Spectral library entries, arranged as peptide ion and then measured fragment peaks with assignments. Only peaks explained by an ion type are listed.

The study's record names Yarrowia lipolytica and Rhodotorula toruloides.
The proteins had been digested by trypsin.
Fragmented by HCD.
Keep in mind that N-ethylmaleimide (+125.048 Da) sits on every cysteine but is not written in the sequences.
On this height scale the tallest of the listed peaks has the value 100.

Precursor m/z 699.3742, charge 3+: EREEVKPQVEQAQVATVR
#1 226.118	27 [PQ internal]
#2 434.729	23 [b7 2+]
#3 490.245	23 [b8-NH3 2+]
#4 544.227	19 [b4]
#5 545.337	27 [y5]
#6 548.294	19 [b9 2+]
#7 643.300	44 [b5]
#8 656.356	55 [y6-NH3]
#9 663.357	51 [y12 2+]
#10 673.398	29 [y6]
#11 676.846	33 [b11 2+]
#12 693.366	100 [precursor-H2O 3+]
#13 693.693	73 [precursor-NH3 3+]
#14 727.400	23 [y13 2+]
#15 744.430	44 [y7]
#16 771.398	77 [b6]
#17 872.489	53 [y8]
#18 1001.529	79 [y9]
#19 1100.606	37 [y10]
Match confidence: 99%